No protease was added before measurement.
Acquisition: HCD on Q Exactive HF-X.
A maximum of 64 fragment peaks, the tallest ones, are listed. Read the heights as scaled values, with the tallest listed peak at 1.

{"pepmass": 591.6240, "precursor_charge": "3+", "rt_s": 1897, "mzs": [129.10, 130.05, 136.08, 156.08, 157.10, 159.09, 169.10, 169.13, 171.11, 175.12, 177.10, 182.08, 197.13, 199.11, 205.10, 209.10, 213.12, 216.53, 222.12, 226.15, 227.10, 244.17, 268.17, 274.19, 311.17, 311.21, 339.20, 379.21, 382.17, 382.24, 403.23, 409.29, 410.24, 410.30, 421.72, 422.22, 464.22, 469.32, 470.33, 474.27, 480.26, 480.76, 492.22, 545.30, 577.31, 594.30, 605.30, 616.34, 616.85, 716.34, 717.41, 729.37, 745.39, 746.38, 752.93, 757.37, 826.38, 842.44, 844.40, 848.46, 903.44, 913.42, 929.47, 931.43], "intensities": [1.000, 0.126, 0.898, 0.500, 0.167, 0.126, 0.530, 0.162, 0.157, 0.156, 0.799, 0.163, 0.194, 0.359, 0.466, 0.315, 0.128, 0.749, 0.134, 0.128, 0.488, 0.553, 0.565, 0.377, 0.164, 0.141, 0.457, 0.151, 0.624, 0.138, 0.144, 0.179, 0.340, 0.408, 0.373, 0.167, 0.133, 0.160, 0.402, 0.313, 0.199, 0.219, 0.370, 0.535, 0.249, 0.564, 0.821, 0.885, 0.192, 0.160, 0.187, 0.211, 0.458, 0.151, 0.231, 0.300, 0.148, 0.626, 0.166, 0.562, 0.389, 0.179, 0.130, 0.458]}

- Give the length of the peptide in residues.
  16 residues in total.

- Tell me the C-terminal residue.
  R = arginine.

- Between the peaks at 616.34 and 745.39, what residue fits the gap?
  The spacing of 129.05 matches glutamate (E), whose residue mass is 129.04.

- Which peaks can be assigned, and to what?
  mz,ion
175.12,y1 +R
274.19,y2 +V
403.23,y3 +E
474.27,y4 +A
545.30,y5 +A
616.34,y6 +A
745.39,y7 +E
842.44,y8 +P
421.72,y8 2+
929.47,y9 +S
594.30,b5
757.37,b6 +Y
844.40,b7 +S
931.43,b8 +S
826.38,b7-H2O
913.42,b8-H2O
903.44,a8
136.08,imm(Y)

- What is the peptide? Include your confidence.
  [-17.0265]-QRPTQYSSPEAAAEVR (99%)